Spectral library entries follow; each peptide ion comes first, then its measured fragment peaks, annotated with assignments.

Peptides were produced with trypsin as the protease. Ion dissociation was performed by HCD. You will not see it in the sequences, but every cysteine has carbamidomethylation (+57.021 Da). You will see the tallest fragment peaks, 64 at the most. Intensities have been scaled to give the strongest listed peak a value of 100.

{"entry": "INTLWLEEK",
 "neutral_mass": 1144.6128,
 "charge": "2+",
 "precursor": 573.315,
 "peak_list": [
  {"mz": 120.08, "intensity": 100},
  {"mz": 129.10, "intensity": 45, "assignment": "y1-H2O"},
  {"mz": 130.09, "intensity": 27, "assignment": "y1-NH3"},
  {"mz": 136.08, "intensity": 46},
  {"mz": 141.10, "intensity": 8},
  {"mz": 147.11, "intensity": 47, "assignment": "y1"},
  {"mz": 157.13, "intensity": 48},
  {"mz": 158.09, "intensity": 10},
  {"mz": 159.09, "intensity": 19, "assignment": "immonium W"},
  {"mz": 173.13, "intensity": 10},
  {"mz": 175.12, "intensity": 21},
  {"mz": 183.11, "intensity": 28},
  {"mz": 183.15, "intensity": 10},
  {"mz": 185.13, "intensity": 30},
  {"mz": 187.11, "intensity": 14},
  {"mz": 187.14, "intensity": 13, "assignment": "int(TL-CO)"},
  {"mz": 197.13, "intensity": 8, "assignment": "int(TL-H2O)"},
  {"mz": 200.14, "intensity": 19, "assignment": "a2"},
  {"mz": 201.12, "intensity": 12},
  {"mz": 211.11, "intensity": 18, "assignment": "b2-NH3"},
  {"mz": 215.14, "intensity": 10, "assignment": "int(TL)"},
  {"mz": 216.10, "intensity": 9, "assignment": "int(NT)"},
  {"mz": 228.14, "intensity": 54, "assignment": "b2"},
  {"mz": 229.12, "intensity": 14},
  {"mz": 232.14, "intensity": 10},
  {"mz": 233.13, "intensity": 11},
  {"mz": 240.13, "intensity": 12},
  {"mz": 258.15, "intensity": 29, "assignment": "y2-H2O"},
  {"mz": 260.20, "intensity": 13},
  {"mz": 261.12, "intensity": 9},
  {"mz": 276.16, "intensity": 27, "assignment": "y2"},
  {"mz": 294.18, "intensity": 8},
  {"mz": 300.17, "intensity": 14, "assignment": "int(LW)"},
  {"mz": 310.16, "intensity": 14},
  {"mz": 311.17, "intensity": 26, "assignment": "b3-H2O"},
  {"mz": 316.16, "intensity": 10},
  {"mz": 329.18, "intensity": 27, "assignment": "b3"},
  {"mz": 343.20, "intensity": 8},
  {"mz": 369.19, "intensity": 11},
  {"mz": 387.19, "intensity": 22, "assignment": "y3-H2O"},
  {"mz": 397.25, "intensity": 11},
  {"mz": 401.22, "intensity": 8, "assignment": "int(TLW)"},
  {"mz": 405.20, "intensity": 21, "assignment": "y3"},
  {"mz": 494.28, "intensity": 9},
  {"mz": 507.77, "intensity": 9, "assignment": "y8-H2O²⁺"},
  {"mz": 516.25, "intensity": 11},
  {"mz": 518.28, "intensity": 34, "assignment": "y4"},
  {"mz": 556.32, "intensity": 8},
  {"mz": 557.30, "intensity": 10},
  {"mz": 565.31, "intensity": 17},
  {"mz": 703.40, "intensity": 16},
  {"mz": 704.36, "intensity": 75, "assignment": "y5"},
  {"mz": 735.42, "intensity": 14},
  {"mz": 772.42, "intensity": 12},
  {"mz": 804.45, "intensity": 16},
  {"mz": 817.45, "intensity": 29, "assignment": "y6"},
  {"mz": 850.45, "intensity": 55},
  {"mz": 861.47, "intensity": 15},
  {"mz": 917.53, "intensity": 8},
  {"mz": 918.50, "intensity": 57, "assignment": "y7"},
  {"mz": 963.53, "intensity": 40},
  {"mz": 1014.53, "intensity": 17, "assignment": "y8-H2O"},
  {"mz": 1015.52, "intensity": 17, "assignment": "y8-NH3"},
  {"mz": 1032.54, "intensity": 45, "assignment": "y8"}
]}
Conf.: secure, 99%

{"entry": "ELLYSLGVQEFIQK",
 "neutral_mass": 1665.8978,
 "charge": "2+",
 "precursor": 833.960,
 "peak_list": [
  {"mz": 155.12, "intensity": 5},
  {"mz": 159.09, "intensity": 9},
  {"mz": 171.11, "intensity": 5},
  {"mz": 173.13, "intensity": 8},
  {"mz": 175.12, "intensity": 11},
  {"mz": 183.15, "intensity": 6},
  {"mz": 197.13, "intensity": 10},
  {"mz": 199.18, "intensity": 10},
  {"mz": 200.14, "intensity": 5},
  {"mz": 201.12, "intensity": 12},
  {"mz": 215.14, "intensity": 39, "assignment": "a2"},
  {"mz": 225.12, "intensity": 6, "assignment": "b2-H2O"},
  {"mz": 228.13, "intensity": 7},
  {"mz": 235.11, "intensity": 5},
  {"mz": 239.18, "intensity": 7},
  {"mz": 243.13, "intensity": 50, "assignment": "b2"},
  {"mz": 249.16, "intensity": 10},
  {"mz": 257.16, "intensity": 6, "assignment": "y2-H2O"},
  {"mz": 258.15, "intensity": 13, "assignment": "y2-NH3"},
  {"mz": 263.14, "intensity": 6},
  {"mz": 272.18, "intensity": 9},
  {"mz": 275.17, "intensity": 11, "assignment": "y2"},
  {"mz": 284.20, "intensity": 30},
  {"mz": 300.17, "intensity": 8},
  {"mz": 310.16, "intensity": 8},
  {"mz": 338.21, "intensity": 6, "assignment": "b3-H2O"},
  {"mz": 346.18, "intensity": 7, "assignment": "int(LYS-H2O)"},
  {"mz": 353.22, "intensity": 6},
  {"mz": 356.22, "intensity": 15, "assignment": "b3"},
  {"mz": 364.19, "intensity": 5, "assignment": "int(LYS)"},
  {"mz": 371.18, "intensity": 7},
  {"mz": 371.23, "intensity": 8, "assignment": "y3-NH3"},
  {"mz": 388.26, "intensity": 8, "assignment": "y3"},
  {"mz": 425.24, "intensity": 7},
  {"mz": 476.28, "intensity": 17},
  {"mz": 535.33, "intensity": 11, "assignment": "y4"},
  {"mz": 561.27, "intensity": 7},
  {"mz": 572.33, "intensity": 5},
  {"mz": 588.32, "intensity": 5},
  {"mz": 664.37, "intensity": 10, "assignment": "y5"},
  {"mz": 674.38, "intensity": 5},
  {"mz": 738.38, "intensity": 5},
  {"mz": 775.41, "intensity": 5, "assignment": "y6-NH3"},
  {"mz": 788.88, "intensity": 5},
  {"mz": 792.43, "intensity": 13, "assignment": "y6"},
  {"mz": 795.40, "intensity": 20},
  {"mz": 806.43, "intensity": 16},
  {"mz": 808.43, "intensity": 6},
  {"mz": 882.44, "intensity": 36},
  {"mz": 891.49, "intensity": 8, "assignment": "y7"},
  {"mz": 937.47, "intensity": 7},
  {"mz": 948.52, "intensity": 30, "assignment": "y8"},
  {"mz": 953.47, "intensity": 34},
  {"mz": 1036.51, "intensity": 8},
  {"mz": 1054.51, "intensity": 60},
  {"mz": 1061.60, "intensity": 12, "assignment": "y9"},
  {"mz": 1095.54, "intensity": 7},
  {"mz": 1100.49, "intensity": 5},
  {"mz": 1148.64, "intensity": 24, "assignment": "y10"},
  {"mz": 1185.55, "intensity": 36},
  {"mz": 1254.58, "intensity": 14},
  {"mz": 1272.59, "intensity": 100},
  {"mz": 1311.70, "intensity": 20, "assignment": "y11"},
  {"mz": 1385.67, "intensity": 23}
]}
Conf.: secure, 99%